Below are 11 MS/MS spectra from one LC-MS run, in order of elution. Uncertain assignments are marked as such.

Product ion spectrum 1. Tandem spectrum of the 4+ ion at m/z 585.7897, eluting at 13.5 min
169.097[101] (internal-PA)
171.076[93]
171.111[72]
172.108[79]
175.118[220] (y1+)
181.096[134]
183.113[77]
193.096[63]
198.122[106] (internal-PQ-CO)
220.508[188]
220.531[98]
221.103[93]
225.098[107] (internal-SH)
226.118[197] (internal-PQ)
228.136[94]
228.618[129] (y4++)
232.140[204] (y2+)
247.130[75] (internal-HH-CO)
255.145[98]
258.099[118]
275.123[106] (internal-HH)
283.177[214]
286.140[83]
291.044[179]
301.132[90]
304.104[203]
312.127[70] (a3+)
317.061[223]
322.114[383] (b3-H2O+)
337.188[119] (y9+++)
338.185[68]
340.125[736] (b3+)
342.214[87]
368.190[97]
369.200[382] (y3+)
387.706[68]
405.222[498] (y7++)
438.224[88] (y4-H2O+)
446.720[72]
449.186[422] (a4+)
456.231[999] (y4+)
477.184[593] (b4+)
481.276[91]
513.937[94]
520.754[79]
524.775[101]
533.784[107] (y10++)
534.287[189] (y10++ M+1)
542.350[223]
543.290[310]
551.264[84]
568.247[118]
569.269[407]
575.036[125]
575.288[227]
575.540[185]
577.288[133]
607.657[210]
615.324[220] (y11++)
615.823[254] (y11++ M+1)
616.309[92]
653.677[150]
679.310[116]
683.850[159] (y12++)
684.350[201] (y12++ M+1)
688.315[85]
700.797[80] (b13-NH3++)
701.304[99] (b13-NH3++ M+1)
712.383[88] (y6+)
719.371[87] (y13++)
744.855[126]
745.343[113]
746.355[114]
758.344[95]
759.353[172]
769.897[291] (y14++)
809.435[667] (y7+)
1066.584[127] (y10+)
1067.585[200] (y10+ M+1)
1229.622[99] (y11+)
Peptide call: DSHHPARTAHYGSLPQKSHGR as its M+1 isotope (99%)
Mods: none
Bonds covered: 14 of 20
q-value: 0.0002
Protein's organism: Homo sapiens

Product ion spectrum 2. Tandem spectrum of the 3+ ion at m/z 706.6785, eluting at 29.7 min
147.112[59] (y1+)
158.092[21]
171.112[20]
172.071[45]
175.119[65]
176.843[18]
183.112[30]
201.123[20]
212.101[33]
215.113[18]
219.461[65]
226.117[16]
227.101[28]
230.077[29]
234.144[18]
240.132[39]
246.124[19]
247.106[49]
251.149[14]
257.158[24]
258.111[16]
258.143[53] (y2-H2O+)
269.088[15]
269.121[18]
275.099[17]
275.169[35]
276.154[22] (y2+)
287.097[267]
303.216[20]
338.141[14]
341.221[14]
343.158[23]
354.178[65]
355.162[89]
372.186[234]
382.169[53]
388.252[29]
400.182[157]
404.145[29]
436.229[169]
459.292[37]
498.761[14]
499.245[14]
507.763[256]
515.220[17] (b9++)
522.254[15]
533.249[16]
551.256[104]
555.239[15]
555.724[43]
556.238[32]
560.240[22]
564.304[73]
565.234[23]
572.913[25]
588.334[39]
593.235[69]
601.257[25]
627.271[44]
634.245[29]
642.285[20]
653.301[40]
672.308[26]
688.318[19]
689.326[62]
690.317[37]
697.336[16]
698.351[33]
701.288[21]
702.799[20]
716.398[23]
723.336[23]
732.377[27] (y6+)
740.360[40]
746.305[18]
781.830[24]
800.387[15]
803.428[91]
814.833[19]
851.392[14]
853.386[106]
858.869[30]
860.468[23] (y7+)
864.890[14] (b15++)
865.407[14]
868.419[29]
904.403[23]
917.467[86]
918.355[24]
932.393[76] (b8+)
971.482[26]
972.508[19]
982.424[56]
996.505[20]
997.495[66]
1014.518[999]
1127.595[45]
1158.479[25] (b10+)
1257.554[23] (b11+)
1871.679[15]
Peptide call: TEAREESEPEVKEDVIEK as its M+1 isotope (85%)
Mods: none
Bonds covered: 8 of 17
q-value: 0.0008
Protein's organism: Homo sapiens

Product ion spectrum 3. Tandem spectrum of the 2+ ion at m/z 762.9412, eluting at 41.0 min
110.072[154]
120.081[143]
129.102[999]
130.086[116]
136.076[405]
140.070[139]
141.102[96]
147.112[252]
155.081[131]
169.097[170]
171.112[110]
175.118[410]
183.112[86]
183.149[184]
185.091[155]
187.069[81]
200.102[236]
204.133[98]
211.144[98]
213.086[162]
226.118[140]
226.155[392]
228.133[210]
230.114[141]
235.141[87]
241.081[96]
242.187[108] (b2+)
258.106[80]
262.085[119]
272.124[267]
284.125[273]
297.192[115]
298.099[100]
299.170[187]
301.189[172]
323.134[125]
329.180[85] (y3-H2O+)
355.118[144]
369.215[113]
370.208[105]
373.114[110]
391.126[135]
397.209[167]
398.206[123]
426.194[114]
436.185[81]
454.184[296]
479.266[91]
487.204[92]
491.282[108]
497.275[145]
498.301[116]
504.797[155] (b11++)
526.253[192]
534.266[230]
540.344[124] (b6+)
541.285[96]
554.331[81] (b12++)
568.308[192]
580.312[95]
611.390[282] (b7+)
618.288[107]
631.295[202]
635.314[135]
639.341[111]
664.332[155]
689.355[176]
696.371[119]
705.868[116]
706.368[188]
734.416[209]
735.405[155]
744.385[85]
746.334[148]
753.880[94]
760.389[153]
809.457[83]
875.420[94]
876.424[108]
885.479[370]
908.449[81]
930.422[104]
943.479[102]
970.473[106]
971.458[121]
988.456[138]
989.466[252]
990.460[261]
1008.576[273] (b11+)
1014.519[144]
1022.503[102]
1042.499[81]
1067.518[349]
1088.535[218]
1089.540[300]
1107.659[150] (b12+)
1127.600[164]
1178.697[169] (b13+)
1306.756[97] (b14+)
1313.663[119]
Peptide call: LKAGVAAPATQVAQVT (65%)

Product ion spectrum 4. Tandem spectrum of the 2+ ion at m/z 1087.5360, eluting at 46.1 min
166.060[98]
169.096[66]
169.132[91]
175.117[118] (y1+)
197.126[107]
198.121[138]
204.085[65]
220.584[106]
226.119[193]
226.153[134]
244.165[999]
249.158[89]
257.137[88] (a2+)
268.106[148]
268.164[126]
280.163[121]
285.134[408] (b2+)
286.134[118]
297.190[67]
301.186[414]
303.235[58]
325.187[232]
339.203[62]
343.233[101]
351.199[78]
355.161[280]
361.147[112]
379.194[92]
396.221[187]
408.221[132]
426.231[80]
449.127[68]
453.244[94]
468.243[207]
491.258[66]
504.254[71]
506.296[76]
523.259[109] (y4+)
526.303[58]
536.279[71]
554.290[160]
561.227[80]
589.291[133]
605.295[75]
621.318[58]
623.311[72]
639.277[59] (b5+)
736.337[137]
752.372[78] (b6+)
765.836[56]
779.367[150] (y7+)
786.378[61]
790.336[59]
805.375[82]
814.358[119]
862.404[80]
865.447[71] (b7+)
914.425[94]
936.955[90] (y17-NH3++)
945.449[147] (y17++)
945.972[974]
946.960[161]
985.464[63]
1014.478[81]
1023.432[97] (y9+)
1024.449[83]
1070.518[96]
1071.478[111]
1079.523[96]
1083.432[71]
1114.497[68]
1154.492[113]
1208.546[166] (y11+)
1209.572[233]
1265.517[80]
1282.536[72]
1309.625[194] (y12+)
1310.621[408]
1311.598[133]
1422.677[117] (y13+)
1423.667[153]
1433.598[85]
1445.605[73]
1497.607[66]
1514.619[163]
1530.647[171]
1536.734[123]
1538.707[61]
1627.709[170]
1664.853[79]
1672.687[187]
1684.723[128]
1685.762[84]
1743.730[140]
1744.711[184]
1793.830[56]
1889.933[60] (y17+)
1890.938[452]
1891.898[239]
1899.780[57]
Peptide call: FHPEQLITGKEDAANNYAR (90%)
Mods: none
Bonds covered: 9 of 18
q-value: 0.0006

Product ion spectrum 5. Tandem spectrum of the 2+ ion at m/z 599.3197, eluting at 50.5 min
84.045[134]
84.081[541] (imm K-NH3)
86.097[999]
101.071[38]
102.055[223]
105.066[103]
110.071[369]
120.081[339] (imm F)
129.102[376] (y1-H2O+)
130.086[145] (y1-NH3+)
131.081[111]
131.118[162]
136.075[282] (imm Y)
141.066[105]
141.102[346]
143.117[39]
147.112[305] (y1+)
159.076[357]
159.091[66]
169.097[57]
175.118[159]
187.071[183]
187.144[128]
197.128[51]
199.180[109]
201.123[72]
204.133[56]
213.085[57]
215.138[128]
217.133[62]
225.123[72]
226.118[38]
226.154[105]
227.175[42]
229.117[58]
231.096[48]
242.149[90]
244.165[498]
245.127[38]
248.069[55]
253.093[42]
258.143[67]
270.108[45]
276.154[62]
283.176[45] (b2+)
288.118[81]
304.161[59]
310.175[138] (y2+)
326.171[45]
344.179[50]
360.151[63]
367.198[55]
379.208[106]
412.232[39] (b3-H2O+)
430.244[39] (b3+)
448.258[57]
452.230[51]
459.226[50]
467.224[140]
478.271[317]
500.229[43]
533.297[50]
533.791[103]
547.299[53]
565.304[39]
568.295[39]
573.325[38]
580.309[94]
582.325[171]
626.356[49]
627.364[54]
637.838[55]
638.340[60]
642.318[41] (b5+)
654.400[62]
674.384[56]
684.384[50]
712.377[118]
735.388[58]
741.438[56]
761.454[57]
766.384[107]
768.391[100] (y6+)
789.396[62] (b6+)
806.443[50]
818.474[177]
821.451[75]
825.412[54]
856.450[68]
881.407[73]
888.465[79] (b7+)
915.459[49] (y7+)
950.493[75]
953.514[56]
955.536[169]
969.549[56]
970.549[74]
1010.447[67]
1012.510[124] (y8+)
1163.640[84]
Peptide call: K(cam)PFPDFVYK (50%); (cam)-KPFPDFVYK (20%)

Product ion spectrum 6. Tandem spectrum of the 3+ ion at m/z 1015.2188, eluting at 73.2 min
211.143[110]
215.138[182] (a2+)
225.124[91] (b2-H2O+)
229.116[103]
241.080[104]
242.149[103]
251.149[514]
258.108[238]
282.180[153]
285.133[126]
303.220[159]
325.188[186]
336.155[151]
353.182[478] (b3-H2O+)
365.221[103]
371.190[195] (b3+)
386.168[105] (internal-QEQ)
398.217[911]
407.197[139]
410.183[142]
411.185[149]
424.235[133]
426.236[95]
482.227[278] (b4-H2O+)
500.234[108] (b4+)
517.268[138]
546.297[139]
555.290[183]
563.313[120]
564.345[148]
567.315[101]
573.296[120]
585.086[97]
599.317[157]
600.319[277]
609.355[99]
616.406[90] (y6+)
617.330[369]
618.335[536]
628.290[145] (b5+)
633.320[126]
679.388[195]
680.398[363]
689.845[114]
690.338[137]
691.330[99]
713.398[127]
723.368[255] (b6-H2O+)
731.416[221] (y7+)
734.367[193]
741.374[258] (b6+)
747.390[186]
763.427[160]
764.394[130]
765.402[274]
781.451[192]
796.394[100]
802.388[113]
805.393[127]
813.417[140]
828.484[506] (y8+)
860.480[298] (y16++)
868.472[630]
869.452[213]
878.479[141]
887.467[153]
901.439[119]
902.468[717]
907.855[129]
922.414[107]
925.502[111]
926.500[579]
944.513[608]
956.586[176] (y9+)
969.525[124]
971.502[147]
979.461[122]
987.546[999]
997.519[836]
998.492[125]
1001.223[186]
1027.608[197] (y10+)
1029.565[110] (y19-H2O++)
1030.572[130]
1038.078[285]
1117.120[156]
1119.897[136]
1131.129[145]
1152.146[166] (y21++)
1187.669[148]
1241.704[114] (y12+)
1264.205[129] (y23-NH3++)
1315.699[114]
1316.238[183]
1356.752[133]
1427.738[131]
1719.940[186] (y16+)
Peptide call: ELQEQLARQQ(deam)VHVELDVAKPDLTAALK (40%); ELQEQLARQ(deam)QVHVELDVAKPDLTAALK (35%); ELQEQLARQQVHVELDVAKPDLTAALK as its M+1 isotope (15%)
Protein's organism: Homo sapiens

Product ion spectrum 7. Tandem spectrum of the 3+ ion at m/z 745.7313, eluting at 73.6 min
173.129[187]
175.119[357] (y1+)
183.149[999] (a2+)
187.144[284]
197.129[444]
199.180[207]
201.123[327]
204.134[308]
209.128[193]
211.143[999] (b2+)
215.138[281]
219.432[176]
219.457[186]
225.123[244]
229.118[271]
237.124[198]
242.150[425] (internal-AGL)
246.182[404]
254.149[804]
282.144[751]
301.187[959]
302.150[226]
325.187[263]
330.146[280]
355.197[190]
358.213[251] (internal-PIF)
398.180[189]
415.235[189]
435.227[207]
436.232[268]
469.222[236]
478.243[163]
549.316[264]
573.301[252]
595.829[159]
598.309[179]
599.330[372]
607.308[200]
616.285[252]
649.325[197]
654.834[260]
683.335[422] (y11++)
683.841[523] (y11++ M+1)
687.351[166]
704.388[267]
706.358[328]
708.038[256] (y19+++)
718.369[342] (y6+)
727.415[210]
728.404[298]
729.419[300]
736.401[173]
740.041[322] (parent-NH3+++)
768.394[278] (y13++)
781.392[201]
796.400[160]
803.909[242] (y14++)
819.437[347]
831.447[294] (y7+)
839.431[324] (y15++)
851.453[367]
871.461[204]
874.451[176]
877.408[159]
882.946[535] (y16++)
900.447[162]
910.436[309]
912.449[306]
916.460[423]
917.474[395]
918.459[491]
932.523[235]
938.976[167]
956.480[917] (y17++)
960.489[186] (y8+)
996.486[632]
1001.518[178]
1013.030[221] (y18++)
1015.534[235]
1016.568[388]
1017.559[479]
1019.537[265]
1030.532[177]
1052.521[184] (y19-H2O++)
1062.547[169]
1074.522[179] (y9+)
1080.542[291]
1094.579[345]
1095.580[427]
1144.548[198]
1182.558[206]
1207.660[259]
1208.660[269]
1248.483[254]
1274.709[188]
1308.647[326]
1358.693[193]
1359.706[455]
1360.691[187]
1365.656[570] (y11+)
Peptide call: IPIFSAAGLPH(cam)NEIAAQIC(cam)R (70%)

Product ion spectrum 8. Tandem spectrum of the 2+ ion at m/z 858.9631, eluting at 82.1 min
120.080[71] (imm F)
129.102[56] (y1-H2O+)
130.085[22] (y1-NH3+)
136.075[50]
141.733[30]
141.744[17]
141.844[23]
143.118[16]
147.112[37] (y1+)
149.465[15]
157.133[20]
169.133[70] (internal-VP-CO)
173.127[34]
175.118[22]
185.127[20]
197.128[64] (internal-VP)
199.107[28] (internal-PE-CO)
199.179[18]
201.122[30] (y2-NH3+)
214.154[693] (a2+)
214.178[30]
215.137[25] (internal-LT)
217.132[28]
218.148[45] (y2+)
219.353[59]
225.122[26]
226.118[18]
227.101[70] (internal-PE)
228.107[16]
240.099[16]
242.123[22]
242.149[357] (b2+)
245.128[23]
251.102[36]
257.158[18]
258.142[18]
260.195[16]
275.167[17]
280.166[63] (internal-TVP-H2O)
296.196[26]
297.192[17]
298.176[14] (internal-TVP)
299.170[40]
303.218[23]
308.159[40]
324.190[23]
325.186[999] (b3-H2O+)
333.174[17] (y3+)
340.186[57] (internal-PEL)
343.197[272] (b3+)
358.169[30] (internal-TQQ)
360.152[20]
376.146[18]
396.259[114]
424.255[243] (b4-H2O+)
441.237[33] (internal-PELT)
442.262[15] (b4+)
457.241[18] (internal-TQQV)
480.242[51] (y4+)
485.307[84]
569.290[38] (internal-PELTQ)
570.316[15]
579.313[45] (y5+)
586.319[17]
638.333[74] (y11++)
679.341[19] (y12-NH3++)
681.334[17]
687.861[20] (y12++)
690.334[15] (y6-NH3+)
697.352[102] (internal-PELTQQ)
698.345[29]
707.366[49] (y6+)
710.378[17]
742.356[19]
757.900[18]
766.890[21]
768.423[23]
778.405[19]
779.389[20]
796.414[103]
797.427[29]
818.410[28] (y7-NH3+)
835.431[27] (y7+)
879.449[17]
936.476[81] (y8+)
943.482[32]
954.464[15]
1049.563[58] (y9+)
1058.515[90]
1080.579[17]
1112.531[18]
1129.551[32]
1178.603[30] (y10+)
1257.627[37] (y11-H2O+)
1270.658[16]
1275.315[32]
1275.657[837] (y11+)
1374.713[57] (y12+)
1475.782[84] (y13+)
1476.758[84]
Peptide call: (cam)-ALTVPELTQQVFDAK (70%)

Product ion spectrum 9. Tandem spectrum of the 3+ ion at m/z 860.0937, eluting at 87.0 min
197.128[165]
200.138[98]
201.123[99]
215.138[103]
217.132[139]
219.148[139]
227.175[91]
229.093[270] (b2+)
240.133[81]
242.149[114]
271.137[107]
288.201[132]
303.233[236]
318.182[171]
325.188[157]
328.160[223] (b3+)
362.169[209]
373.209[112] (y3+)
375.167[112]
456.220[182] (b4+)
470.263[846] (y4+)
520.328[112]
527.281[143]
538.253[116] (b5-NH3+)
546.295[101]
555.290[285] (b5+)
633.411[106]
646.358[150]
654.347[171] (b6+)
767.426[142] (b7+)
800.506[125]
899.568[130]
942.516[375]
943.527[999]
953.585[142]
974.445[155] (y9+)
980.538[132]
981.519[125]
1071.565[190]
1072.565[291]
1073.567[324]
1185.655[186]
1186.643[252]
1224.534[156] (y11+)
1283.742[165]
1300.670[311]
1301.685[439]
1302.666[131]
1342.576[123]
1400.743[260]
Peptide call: (cam)-GNVQVVIPFLTESYSSSQDPPEK (35%)

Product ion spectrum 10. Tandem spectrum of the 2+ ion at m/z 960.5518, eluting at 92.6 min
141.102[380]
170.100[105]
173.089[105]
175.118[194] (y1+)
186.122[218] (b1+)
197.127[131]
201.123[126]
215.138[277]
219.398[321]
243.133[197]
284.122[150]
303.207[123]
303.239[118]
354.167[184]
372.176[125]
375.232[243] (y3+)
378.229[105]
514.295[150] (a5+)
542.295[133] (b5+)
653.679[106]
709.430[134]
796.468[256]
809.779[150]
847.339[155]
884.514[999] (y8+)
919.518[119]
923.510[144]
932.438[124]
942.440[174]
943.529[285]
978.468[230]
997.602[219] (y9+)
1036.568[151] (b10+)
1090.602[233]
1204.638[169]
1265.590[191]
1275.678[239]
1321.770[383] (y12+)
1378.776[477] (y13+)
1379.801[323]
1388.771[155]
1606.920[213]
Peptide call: (cam)-KEGGLGPLNIPLLADVTR (20%); K(cam)EGGLGPLNIPLLADVTR (20%)

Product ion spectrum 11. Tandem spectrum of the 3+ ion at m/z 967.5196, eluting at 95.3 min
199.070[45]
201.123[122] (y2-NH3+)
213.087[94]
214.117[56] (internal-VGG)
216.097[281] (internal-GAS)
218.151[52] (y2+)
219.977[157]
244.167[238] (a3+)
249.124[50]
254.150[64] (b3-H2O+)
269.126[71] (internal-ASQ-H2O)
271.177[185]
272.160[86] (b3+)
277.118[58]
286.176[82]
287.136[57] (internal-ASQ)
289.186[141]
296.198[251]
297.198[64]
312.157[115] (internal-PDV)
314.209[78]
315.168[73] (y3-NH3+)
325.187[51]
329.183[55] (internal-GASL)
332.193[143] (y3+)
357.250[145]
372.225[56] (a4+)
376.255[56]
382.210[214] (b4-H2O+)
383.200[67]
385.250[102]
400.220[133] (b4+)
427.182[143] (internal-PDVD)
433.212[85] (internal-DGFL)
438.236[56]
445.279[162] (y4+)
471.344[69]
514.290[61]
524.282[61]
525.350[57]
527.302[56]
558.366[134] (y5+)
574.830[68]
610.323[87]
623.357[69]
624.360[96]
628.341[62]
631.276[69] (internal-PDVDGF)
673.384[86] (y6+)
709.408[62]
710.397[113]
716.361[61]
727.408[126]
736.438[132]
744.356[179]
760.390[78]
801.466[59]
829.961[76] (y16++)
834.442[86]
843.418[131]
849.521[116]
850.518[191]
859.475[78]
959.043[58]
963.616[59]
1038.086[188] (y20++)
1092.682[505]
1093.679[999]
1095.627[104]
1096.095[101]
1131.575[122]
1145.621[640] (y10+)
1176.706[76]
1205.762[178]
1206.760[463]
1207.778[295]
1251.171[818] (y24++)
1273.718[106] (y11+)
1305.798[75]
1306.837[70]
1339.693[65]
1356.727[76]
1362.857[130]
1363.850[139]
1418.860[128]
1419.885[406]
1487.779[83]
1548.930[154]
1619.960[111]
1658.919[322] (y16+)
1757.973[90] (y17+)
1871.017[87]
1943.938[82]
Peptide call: LASQPDVDGFLVGGASLKPEFVDIINAK (90%)
Mods: none
Bonds covered: 12 of 27
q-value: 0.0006
Protein's organism: Homo sapiens

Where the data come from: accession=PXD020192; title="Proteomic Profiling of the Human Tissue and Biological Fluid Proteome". The sample originates from Homo sapiens. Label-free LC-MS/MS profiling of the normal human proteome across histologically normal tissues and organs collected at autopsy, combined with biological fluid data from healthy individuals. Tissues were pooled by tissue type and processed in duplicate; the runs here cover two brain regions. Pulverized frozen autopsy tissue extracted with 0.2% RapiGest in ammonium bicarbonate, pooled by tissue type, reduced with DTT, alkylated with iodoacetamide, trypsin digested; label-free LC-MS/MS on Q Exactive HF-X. The sample: material: medulla oblongata; clinical group: normal. Digestion enzyme: trypsin. MS/MS fragmentation: HCD.